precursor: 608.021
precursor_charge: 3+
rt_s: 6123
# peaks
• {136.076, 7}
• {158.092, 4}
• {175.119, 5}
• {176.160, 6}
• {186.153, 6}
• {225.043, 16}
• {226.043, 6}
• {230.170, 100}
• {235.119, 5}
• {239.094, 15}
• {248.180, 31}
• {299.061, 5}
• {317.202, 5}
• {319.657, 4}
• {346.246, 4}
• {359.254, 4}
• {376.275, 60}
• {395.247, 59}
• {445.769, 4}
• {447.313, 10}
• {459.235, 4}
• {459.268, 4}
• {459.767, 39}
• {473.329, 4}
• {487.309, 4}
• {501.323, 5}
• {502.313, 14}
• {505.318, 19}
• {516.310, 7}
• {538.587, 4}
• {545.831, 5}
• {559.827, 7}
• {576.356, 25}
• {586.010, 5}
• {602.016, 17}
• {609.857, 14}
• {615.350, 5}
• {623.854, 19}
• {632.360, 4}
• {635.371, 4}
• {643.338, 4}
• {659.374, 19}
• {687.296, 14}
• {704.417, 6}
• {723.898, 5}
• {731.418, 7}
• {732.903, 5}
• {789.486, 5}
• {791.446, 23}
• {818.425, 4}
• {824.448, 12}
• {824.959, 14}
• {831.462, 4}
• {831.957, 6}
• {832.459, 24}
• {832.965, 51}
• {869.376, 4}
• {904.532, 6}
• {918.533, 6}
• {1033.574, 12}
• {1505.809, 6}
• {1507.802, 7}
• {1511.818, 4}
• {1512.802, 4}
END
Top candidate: (+229.16)-SK(+229.16)DELSQAEK(+229.16) - confident, 99%
PTMs: a TMT 6/10/11-plex tag on the N-terminus, a TMT 6/10/11-plex tag on K2 and a TMT 6/10/11-plex tag on K10 | Formula: C70[13C]12H139N16[15N]3O26 | Cleavages seen: 8 of 9 | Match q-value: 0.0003 | Species: Homo sapiens | Neutral mass: 1821.041 Da | Residues the ladder does not order: K2-D3
Peak annotations: 230.170: whole tag | 317.202: b1+ | 376.275: y1+ | 395.247: b3++ | 459.767: b4++ | 487.309: y2-H2O+ | 505.318: y2+ | 516.310: b5++ | 559.827: b6++ | 576.356: y3+ | 602.016: p-H2O+++ | 623.854: b7++ | 659.374: b8++ | 704.417: y4+ | 723.898: b9++ | 789.486: b3+ | 791.446: y5+ | 904.532: y6+ | 918.533: b4+ | 1033.574: y7+

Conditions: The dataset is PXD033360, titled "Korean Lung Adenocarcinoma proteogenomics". The biological source of the sample is Homo sapiens. Experimental condition: material: lung tissue; clinical group: never-smoker lung adenocarcinoma without EGFR or ALK alteration; extract: tryptic peptides, high-pH reversed-phase fraction, global proteome; fraction: 12. Enzyme: trypsin. Fragmentation by HCD; spectra measured on Q Exactive.